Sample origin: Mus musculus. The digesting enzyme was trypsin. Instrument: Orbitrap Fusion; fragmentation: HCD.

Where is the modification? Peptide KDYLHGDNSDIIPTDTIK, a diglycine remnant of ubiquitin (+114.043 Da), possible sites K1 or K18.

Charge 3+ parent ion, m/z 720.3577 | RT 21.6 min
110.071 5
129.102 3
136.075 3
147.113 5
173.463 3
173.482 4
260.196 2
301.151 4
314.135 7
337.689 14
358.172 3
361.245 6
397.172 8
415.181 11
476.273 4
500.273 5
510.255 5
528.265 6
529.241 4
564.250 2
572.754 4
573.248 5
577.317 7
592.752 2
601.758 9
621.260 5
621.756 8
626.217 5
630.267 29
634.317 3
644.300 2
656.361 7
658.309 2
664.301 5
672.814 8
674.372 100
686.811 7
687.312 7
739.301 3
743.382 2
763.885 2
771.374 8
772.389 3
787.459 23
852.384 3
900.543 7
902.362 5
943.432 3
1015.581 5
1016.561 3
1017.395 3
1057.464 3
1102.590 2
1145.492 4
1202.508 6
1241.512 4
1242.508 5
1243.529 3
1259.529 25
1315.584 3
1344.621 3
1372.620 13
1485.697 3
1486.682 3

The peptide is K[+114.0429]DYLHGDNSDIIPTDTIK, with the modification on K1. The site that agrees with b(10)^2 at 630.267, y(6) at 674.372 and b(10) at 1259.529 is K1 and not K18.

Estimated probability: 99%
Identified fragments: 674.372 -> y(6); 630.267 -> b(10)^2; 1259.529 -> b(10); 787.459 -> y(7); 337.689 -> y(6)^2; 1372.620 -> b(11); 415.181 -> int. PTDT; 621.756 -> b(10)-17^2; 771.374 -> b(5); 577.317 -> y(5); 656.361 -> y(6)-18; 687.312 -> b(11)^2 13C; 900.543 -> y(8); 314.135 -> int. PTD; 686.811 -> b(11)^2; 528.265 -> int. PTDTI; 361.245 -> y(3); 1242.508 -> b(10)-17; 621.260 -> b(10)-18^2; 147.113 -> y(1); 1015.581 -> y(9); 110.071 -> H immonium; 529.241 -> b(8)^2; 572.754 -> b(9)^2; 476.273 -> y(4); 1241.512 -> b(10)-18; 358.172 -> b(2); 943.432 -> b(7); 1485.697 -> b(12); 136.075 -> Y immonium; 129.102 -> y(1)-18; 634.317 -> b(4); 1057.464 -> b(8); 1344.621 -> a(11); 743.382 -> a(5); 564.250 -> b(9)-17^2; 260.196 -> y(2); 1102.590 -> y(10)